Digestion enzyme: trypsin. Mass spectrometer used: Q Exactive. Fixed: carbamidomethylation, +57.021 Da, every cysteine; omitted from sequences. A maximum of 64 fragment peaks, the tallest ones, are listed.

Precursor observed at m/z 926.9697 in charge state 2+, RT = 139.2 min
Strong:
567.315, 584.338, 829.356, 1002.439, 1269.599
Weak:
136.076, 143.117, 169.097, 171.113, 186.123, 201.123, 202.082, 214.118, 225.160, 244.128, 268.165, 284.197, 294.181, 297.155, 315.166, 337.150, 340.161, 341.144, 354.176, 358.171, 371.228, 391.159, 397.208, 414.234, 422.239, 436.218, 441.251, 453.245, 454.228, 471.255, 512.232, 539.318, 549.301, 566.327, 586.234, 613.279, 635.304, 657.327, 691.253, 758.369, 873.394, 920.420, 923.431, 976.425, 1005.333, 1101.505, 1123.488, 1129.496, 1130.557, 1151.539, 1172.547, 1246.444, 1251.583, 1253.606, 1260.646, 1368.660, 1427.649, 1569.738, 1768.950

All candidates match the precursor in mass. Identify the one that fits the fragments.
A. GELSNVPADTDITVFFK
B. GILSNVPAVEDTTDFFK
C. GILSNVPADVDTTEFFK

The answer is B, GILSNVPAVEDTTDFFK. The b and y ion matches total 2 for A, 16 for B and 12 for C.

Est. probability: 99%
Peaks accounted for: 1269.599: y11; 584.338: b6; 567.315: b6-NH3; 1002.439: y8; 315.166: int(LSN); 758.369: y6; 202.082: int(SN); 171.113: b2; 873.394: y7; 169.097: int(PA); 1172.547: y10; 284.197: b3; 397.208: int(PAVE); 297.155: int(LSN-H2O); 143.117: a2; 201.123: int(LS); 1368.660: y12; 186.123: int(NV-CO); 371.228: b4; 414.234: int(LSNV); 635.304: y11^2+; 294.181: y2; 1101.505: y9; 613.279: int(PAVEDT); 214.118: int(NV); 1251.583: y11-H2O; 1569.738: y14; 512.232: int(PAVED); 566.327: b6-H2O; 268.165: int(VPA); 441.251: y3; 657.327: y5